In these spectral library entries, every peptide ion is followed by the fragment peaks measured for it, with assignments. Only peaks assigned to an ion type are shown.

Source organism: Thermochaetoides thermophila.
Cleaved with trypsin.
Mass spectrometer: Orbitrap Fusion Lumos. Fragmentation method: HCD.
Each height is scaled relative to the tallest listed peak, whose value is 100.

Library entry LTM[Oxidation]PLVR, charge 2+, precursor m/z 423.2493
183.148 = 2 (PL-28 internal)
187.143 = 14 (a2)
197.128 = 4 (b2-18)
211.144 = 4 (PL internal)
215.138 = 8 (b2)
249.090 = 4 (TM[Oxidation] internal)
274.187 = 3 (y2)
284.184 = 15 (y5-64^2+)
316.183 = 6 (y5^2+)
334.708 = 3 (y6-64^2+)
344.163 = 4 (b3-18)
366.707 = 3 (y6^2+)
387.271 = 3 (y3)
391.250 = 10 (p-64^2+)
414.243 = 3 (p-18^2+)
467.297 = 7 (y4-17)
484.323 = 100 (y4)
567.360 = 26 (y5-64)
631.358 = 31 (y5)
668.408 = 12 (y6-64)
732.407 = 15 (y6)
Assignment confidence: very high, 99%

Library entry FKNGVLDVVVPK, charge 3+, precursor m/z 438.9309
226.155 = 22 (y2-18)
244.165 = 100 (y2)
314.170 = 16 (DVV internal)
343.233 = 22 (y3)
442.303 = 21 (y4)
546.301 = 15 (b5)
656.397 = 18 (y6)
774.418 = 10 (b7)
Assignment confidence: very high, 99%

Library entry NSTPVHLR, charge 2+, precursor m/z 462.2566
184.071 = 2 (b2-18)
185.056 = 2 (b2-17)
189.087 = 2 (ST internal)
197.128 = 3 (PV internal)
202.082 = 17 (b2)
285.119 = 8 (b3-18)
286.105 = 2 (b3-17)
288.202 = 4 (y2)
303.130 = 3 (b3)
311.195 = 27 (y5^2+)
334.185 = 2 (PVH internal)
352.713 = 14 (y6-18^2+)
361.718 = 5 (y6^2+)
408.236 = 2 (y3-17)
425.261 = 16 (y3)
453.742 = 3 (p-17^2+)
524.330 = 6 (y4)
621.382 = 100 (y5)
722.429 = 17 (y6)
809.461 = 6 (y7)
Assignment confidence: very high, 99%